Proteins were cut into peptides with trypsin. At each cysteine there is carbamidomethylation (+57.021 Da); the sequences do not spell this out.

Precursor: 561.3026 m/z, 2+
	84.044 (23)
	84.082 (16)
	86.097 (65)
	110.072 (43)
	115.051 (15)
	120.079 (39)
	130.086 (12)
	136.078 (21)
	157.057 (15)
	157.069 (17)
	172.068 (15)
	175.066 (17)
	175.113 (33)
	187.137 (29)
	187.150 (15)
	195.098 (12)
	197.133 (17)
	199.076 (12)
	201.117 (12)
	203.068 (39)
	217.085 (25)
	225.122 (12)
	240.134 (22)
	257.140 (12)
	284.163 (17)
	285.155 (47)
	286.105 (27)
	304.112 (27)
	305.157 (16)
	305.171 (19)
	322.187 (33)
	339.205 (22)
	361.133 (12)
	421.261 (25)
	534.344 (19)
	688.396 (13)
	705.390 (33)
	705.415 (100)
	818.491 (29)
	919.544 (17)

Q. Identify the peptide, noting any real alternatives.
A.
#1 SDTLGNLVFR (99%)

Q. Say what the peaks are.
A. 705.42 y6, 86.10 immonium L/I, 285.16 int. LGN, 120.08 immonium F, 203.07 b2, 322.19 y2, 818.49 y7, 286.11 b3-H2O, 304.11 b3, 217.09 int. DT, 421.26 y3, 534.34 y4, 175.07 a2, 919.54 y8, 305.16 y2-NH3, 688.40 y6-NH3, 199.08 int. DT-H2O

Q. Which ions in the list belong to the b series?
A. b2 and b3.

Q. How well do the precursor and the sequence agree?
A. The calculated m/z comes out at 561.3011, for an error of +2.6 ppm.